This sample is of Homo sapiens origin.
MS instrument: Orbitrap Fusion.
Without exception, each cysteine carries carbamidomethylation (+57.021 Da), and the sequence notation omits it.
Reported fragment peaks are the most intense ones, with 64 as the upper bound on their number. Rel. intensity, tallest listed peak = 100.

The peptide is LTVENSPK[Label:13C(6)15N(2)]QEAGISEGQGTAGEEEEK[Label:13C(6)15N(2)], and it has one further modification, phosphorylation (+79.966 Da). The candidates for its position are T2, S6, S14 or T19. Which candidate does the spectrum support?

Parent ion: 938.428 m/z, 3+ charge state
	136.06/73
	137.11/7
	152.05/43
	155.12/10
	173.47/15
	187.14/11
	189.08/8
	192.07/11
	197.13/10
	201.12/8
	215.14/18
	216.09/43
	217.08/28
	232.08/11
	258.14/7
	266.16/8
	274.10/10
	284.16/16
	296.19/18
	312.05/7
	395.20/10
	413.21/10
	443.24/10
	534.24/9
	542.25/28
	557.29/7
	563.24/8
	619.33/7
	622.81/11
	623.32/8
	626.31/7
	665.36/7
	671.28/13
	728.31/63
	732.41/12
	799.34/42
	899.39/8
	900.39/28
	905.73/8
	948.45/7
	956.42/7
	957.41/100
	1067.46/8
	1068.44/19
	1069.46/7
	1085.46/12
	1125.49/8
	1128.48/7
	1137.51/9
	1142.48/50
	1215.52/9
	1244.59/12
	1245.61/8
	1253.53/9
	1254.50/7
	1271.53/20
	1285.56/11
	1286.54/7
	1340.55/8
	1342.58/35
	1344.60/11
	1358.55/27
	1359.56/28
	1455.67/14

The modification is located at S6, i.e. LTVENS[Phospho]PK[Label:13C(6)15N(2)]QEAGISEGQGTAGEEEEK[Label:13C(6)15N(2)]. The ions b(2)+ at 215.14, b(4)+ at 443.24 and b(5)+ at 557.29 fit S6 and not T2. b(12)+ at 1342.58, y(13)+ at 1358.55 and b(13)+ at 1455.67: consistent with S6, not with S14. The observation of y(9)+ at 957.41, y(11)+ at 1142.48 and b(12)+ at 1342.58 is consistent with S6 and inconsistent with T19.

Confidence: 0.99
Fragment assignments: 137.11 is y(1)-H2O+, 155.12 is y(1)+, 187.14 is a(2)+, 189.08 is internal-SE-CO, 197.13 is b(2)-H2O+, 201.12 is internal-TV, 215.14 is b(2)+, 217.08 is internal-SE, 258.14 is internal-GIS, 266.16 is y(2)-H2O+, 274.10 is internal-SEG, 284.16 is y(2)+, 296.19 is b(3)-H2O+, 395.20 is y(3)-H2O+, 413.21 is y(3)+, 443.24 is b(4)+, 534.24 is b(9)-H2O++, 542.25 is y(4)+, 557.29 is b(5)+, 563.24 is y(11)-NH3++, 622.81 is b(12)-H3PO4++, 623.32 is b(12)-H3PO4++ isotope, 626.31 is b(6)-H3PO4+, 671.28 is y(5)+, 728.31 is y(6)+, 799.34 is y(7)+, 900.39 is y(8)+, 957.41 is y(9)+, 1068.44 is y(10)-NH3+, 1085.46 is y(10)+, 1142.48 is y(11)+, 1253.53 is y(12)-H2O+, 1254.50 is y(12)-NH3+, 1271.53 is y(12)+, 1285.56 is b(11)+, 1340.55 is y(13)-H2O+, 1342.58 is b(12)+, 1358.55 is y(13)+, 1359.56 is y(13)+ isotope, 1455.67 is b(13)+